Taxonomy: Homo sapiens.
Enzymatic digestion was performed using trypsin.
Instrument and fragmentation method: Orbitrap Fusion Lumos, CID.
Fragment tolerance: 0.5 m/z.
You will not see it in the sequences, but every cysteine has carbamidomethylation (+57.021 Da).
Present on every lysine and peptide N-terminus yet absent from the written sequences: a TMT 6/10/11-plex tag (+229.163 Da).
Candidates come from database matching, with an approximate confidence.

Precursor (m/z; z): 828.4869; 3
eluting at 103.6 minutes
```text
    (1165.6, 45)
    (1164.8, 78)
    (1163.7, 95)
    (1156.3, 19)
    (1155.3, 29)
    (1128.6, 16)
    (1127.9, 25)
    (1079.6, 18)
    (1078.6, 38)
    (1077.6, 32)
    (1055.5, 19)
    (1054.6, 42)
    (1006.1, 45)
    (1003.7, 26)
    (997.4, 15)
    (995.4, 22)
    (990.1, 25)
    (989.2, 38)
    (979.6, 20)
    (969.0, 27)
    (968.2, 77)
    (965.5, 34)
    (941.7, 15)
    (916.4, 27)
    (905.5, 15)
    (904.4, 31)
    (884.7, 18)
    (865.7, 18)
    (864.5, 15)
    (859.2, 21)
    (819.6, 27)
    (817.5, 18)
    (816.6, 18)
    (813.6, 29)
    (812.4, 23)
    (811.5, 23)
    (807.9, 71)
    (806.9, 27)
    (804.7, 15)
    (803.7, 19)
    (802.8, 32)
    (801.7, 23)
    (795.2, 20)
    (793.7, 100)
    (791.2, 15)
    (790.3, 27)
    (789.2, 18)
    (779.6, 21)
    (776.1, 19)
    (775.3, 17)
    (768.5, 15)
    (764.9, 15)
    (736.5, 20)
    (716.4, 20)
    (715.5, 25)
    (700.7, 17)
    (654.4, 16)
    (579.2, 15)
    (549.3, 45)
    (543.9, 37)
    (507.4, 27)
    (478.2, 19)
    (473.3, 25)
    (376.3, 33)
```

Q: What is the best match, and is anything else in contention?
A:
* TFAPEEISAMVLTKMK, probability 99%

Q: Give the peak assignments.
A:
376.3	y1+
478.2	b2+
507.4	y2+
543.9	b8-H2O++
549.3	b3+
775.3	b5+
864.5	y3+
904.4	b6+
905.5	b6+ M+1
965.5	y4+
968.2	y13++
989.2	b14++
1003.7	y14++
1054.6	b15++
1077.6	y15++
1078.6	y5+
1079.6	y5+ M+1

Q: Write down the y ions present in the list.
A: y1, y2, y3, y4, y5, y13, y14 and y15.

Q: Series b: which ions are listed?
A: b2, b3, b5, b6, b14 and b15.